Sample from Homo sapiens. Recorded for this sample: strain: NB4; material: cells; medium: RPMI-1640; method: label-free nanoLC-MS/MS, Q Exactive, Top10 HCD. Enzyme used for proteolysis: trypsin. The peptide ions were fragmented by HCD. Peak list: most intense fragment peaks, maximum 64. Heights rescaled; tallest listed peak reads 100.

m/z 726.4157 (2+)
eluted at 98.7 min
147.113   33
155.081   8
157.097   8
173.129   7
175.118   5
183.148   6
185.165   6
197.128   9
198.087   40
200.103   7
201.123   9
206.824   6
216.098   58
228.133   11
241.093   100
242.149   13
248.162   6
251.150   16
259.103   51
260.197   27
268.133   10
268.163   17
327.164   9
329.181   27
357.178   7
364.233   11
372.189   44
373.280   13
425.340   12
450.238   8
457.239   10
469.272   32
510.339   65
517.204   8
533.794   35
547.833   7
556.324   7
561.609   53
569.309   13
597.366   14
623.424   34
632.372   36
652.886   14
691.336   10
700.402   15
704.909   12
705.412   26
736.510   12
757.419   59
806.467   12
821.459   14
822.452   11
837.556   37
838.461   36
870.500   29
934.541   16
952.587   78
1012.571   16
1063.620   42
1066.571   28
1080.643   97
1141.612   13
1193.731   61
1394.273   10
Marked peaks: y1 +K (147.11) | y2 +I (260.20) | y3 +L (373.28) | y4 +H (510.34) | y5 +I (623.42) | y6 +L (736.51) | y7 +T (837.56) | y8 +D (952.59) | y9 +Q (1080.64) | y10 +L (1193.73) | y10^2 (597.37) | b2 +(carb)-SQ (259.10) | b3 +L (372.19) | y9-NH3 (1063.62) | y11-NH3^2 (652.89) | b2-H2O (241.09) | internal QL (242.15) | internal IH (251.15) | internal LQD (357.18) | internal LIH (364.23)
Peptide matches:
1) (carb)-SQLQDTLIHLIK (very high, 99%)
Modified residues: carbamylation on the N-terminus; Elemental formula: C64H110N18O20; Calculated monoisotopic mass: 1450.8144 Da; Error: +1.7 ppm; Protein: mRNA-decapping enzyme 1A (DCP1A, Q9NPI6); Measured neutral mass: 1450.817 Da; Order not shown by the fragments: S1-Q2